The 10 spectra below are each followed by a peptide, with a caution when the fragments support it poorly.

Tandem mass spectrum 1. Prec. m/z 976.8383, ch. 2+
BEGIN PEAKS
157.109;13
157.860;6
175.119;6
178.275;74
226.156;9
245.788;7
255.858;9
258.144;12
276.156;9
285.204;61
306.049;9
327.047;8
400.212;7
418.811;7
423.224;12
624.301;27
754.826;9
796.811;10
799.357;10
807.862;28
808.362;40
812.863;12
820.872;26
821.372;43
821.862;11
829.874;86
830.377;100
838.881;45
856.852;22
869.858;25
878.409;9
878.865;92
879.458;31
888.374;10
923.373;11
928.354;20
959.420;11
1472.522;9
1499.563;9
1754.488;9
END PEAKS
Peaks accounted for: no assignments
Assignment: unknown
Precursor neutral mass: 1951.662 Da

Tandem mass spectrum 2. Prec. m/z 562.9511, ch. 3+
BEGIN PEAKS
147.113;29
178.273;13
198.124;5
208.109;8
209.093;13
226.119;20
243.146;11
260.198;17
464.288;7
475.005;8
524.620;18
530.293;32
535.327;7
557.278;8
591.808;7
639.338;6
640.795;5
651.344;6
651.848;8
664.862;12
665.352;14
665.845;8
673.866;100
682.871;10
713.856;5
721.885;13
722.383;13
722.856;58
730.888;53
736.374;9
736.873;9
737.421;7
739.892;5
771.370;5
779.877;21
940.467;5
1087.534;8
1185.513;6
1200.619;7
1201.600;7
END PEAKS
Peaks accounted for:
* 147.113 = y1
* 260.198 = y2
* 464.288 = y4
* 535.327 = y5
* 737.421 = y7
* 722.856 = y12 2+
* 779.877 = y13 2+
* 243.146 = b2
* 640.795 = b11 2+
* 673.866 = y12-H3PO4 2+
* 713.856 = y12-H2O 2+
* 730.888 = y13-H3PO4 2+
* 771.370 = y13-NH3 2+
* 226.119 = b2-NH3
* 591.808 = b11-H3PO4 2+
* 721.885 = b13-H3PO4 2+
* 530.293 = precursor-H3PO4 3+
* 557.278 = precursor-NH3 3+
* 722.383 = b13-H3PO4 2+ isotope
Assignment: KNPTRWS[Phospho]TTAGFLK [medium, 75%]; or KNPT[Phospho]RWSTTAGFLK [very low, 15%]
Precursor neutral mass: 1685.831 Da

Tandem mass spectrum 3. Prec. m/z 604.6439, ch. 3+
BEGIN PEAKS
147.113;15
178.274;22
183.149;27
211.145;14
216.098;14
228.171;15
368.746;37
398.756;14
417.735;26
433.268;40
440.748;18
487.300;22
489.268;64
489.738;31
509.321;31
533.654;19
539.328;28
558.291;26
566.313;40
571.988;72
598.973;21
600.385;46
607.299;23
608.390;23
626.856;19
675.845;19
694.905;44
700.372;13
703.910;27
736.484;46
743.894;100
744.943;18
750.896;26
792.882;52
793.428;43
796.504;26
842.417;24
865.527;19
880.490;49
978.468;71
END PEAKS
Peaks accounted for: no assignments
Assignment: unidentified
Precursor neutral mass: 1810.910 Da

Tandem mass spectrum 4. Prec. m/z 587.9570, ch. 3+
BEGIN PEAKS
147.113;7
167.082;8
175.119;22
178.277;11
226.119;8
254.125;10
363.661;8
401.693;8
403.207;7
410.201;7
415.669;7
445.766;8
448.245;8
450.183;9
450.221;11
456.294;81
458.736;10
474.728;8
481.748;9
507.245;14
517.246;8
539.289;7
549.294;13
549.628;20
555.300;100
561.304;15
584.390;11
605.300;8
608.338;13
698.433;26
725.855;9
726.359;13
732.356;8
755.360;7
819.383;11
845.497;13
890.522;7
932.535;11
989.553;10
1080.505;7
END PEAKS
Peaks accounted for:
* 175.119 = y1
* 456.294 = y4
* 584.390 = y5
* 698.433 = y6
* 845.497 = y7
* 932.535 = y8
* 989.553 = y9
* 415.669 = b8 2+
* 450.221 = b4-H3PO4
* 507.245 = b5-H3PO4
* 254.125 = b5-H3PO4 2+
* 732.356 = b8-H3PO4
* 819.383 = b9-H3PO4
* 410.201 = b9-H3PO4 2+
* 450.183 = b9-H2O 2+
* 1080.505 = b11-H3PO4
* 555.300 = precursor-H3PO4 3+
* 226.119 = GPA internal
Assignment: RSHS[Phospho]GPAGSFNKPAIR [low, 55%]; or RS[Phospho]HSGPAGSFNKPAIR [low, 45%]
Precursor neutral mass: 1760.849 Da

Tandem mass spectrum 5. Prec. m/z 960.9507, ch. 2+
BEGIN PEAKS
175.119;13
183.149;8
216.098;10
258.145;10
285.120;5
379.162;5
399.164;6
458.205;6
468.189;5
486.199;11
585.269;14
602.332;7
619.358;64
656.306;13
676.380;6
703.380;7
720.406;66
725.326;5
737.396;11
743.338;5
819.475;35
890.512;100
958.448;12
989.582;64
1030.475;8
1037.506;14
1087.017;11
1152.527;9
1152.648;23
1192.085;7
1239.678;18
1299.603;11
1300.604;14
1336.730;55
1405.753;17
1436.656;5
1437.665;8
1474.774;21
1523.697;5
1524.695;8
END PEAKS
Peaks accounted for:
* 175.119 = y1
* 619.358 = y5
* 720.406 = y6
* 819.475 = y7
* 890.512 = y8
* 989.582 = y9
* 1152.648 = y10
* 1239.678 = y11
* 1336.730 = y12
* 258.145 = b3
* 602.332 = y5-NH3
* 703.380 = y6-NH3
* 1405.753 = y13-H3PO4
Assignment: SGLC[Carbamidomethyl]S[Phospho]PSYVAVTPFSLR [high, 99%]
Backbone bonds with an ion: 10 of 16
Precursor neutral mass: 1919.887 Da

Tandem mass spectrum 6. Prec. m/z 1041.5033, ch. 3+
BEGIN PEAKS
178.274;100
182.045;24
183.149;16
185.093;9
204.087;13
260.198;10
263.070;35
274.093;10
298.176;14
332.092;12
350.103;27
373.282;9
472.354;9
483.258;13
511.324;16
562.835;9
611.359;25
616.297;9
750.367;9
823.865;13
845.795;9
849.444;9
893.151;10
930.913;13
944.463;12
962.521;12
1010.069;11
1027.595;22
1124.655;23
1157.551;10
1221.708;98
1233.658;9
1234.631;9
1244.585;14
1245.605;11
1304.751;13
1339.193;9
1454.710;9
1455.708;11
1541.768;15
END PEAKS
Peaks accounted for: no assignments
Assignment: no reliable match
Precursor neutral mass: 3121.488 Da

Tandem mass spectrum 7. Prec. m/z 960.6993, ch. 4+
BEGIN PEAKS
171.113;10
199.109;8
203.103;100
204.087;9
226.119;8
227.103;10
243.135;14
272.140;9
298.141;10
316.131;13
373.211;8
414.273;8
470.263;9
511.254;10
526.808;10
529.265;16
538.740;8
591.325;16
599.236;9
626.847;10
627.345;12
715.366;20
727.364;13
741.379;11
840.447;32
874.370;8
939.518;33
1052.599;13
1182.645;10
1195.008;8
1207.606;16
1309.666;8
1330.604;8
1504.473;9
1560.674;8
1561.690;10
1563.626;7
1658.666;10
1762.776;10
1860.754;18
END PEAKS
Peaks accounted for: no assignments
Assignment: not identified
Precursor neutral mass: 3838.768 Da

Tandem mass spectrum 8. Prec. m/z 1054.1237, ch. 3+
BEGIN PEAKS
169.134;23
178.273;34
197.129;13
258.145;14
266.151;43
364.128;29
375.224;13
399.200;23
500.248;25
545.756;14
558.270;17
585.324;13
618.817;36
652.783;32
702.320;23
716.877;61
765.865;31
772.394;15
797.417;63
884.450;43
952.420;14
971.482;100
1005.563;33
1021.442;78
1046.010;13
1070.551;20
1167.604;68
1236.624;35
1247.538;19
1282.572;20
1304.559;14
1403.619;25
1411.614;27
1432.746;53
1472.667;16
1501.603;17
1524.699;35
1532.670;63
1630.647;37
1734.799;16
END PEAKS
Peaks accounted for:
* 399.200 = y3
* 500.248 = y4
* 797.417 = y7
* 884.450 = y8
* 971.482 = y9
* 1070.551 = y10
* 1167.604 = y11
* 765.865 = y14 2+
* 258.145 = b3
* 558.270 = b5
* 702.320 = b7
* 952.420 = b9
* 1501.603 = b14
* 1630.647 = b15
* 1236.624 = y12-H3PO4
* 618.817 = y12-H3PO4 2+
* 1432.746 = y14-H3PO4
* 716.877 = y14-H3PO4 2+
* 1247.538 = b12-H3PO4
* 1304.559 = b13-H3PO4
* 652.783 = b13-H3PO4 2+
* 1403.619 = b14-H3PO4
* 1532.670 = b15-H3PO4
* 169.134 = PV-CO internal
* 197.129 = PV internal
* 364.128 = PVS[Phospho] internal
Assignment: SLGYHGSSYS[Phospho]PEGVEPVS[Phospho]PVSSPSLTHDK [fairly high, 95%]
Backbone bonds with an ion: 13 of 28
Precursor neutral mass: 3159.349 Da

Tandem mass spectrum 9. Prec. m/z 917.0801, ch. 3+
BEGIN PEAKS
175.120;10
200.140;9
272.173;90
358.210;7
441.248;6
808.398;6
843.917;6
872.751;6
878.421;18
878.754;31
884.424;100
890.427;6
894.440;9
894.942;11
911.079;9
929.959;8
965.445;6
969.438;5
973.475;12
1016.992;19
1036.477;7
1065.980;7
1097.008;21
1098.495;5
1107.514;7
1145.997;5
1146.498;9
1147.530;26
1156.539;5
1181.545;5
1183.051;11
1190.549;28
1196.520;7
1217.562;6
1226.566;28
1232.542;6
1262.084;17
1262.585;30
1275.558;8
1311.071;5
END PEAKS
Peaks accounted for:
* 175.120 = y1
* 272.173 = y2
* 969.438 = y7
* 1065.980 = y20 2+
* 1145.997 = y21 2+
* 1196.520 = y22 2+
* 1275.558 = y24 2+
* 1311.071 = y25 2+
* 200.140 = b2
* 358.210 = b4
* 965.445 = b10
* 1036.477 = b11
* 1107.514 = b12
* 808.398 = y15-H3PO4 2+
* 843.917 = y16-H3PO4 2+
* 894.440 = y17-H3PO4 2+
* 929.959 = y18-H3PO4 2+
* 973.475 = y19-H3PO4 2+
* 1016.992 = y20-H3PO4 2+
* 1097.008 = y21-H3PO4 2+
* 1183.051 = y23-H3PO4 2+
* 1226.566 = y24-H3PO4 2+
* 1262.084 = y25-H3PO4 2+
* 441.248 = b5-H2O
* 1147.530 = b23-NH3 2+
* 1190.549 = b24-H3PO4 2+
* 884.424 = precursor-H3PO4 3+
* 911.079 = precursor-H2O 3+
* 894.942 = y17-H3PO4 2+ isotope
* 1146.498 = y21 2+ isotope
* 1262.585 = y25-H3PO4 2+ isotope
Assignment: KASATC[Carbamidomethyl]SSATAAASSGLEEWTSRS[Phospho]PR [fairly high, 90%]; or KASATC[Carbamidomethyl]SSATAAASSGLEEWTS[Phospho]RSPR [very low, 5%]
Backbone bonds with an ion: 11 of 25
Precursor neutral mass: 2748.218 Da

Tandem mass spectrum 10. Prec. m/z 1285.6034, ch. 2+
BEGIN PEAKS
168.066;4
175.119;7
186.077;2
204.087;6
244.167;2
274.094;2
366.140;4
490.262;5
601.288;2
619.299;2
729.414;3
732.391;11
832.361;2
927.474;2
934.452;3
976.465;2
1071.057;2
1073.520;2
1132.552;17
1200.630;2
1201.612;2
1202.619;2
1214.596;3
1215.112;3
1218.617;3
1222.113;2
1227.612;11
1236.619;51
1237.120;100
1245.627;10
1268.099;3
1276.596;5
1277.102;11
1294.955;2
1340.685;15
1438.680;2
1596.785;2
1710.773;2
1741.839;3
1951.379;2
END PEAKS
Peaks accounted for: no assignments
Assignment: unidentified
Precursor neutral mass: 2569.192 Da

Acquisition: The study covers Saccharomyces cerevisiae and Homo sapiens. Instrument = Orbitrap Fusion Lumos.